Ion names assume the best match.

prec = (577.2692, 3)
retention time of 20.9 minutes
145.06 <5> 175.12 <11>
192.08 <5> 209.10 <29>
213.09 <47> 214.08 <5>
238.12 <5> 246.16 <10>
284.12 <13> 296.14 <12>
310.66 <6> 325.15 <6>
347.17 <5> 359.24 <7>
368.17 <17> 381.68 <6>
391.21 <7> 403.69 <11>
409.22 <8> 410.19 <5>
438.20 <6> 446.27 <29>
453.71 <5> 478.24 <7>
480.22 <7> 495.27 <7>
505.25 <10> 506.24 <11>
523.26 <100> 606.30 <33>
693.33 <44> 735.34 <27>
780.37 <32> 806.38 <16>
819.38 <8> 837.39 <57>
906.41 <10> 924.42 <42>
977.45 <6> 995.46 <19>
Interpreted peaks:
int(SG): 145.06
y1: 175.12
b2: 209.10
int(PD): 213.09
y2: 246.16
int(PDA): 284.12
b3: 296.14
b6^2+: 310.66
y6^2+: 347.17
y3: 359.24
b7^2+: 368.17
y7-H2O^2+: 381.68
b4-H2O: 391.21
b8^2+: 403.69
b4: 409.22
y8-H2O^2+: 410.19
b9-H2O^2+: 438.20
y4: 446.27
y9-H2O^2+: 453.71
a5: 495.27
b5-H2O: 505.25
b5-NH3: 506.24
b5: 523.26
y5: 606.30
y6: 693.33
b7: 735.34
y7: 780.37
b8: 806.38
y8-H2O: 819.38
y8: 837.39
y9-H2O: 906.41
y9: 924.42
y10-H2O: 977.45
y10: 995.46
Ranking:
  AHSLNPDASGSSC(+57.02)SLAR, probability 99%
Theoretical neutral mass: 1728.7849 Da
Mass error: +0.5 ppm
Intensity explained: 95%
Cleavages seen: 15 of 16
Observed mass: 1728.786 Da
Order not fixed by the main ion series: A1-H2

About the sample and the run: Sample details: run type: standard. Precursors were fragmented using HCD. Source: synthetic peptides.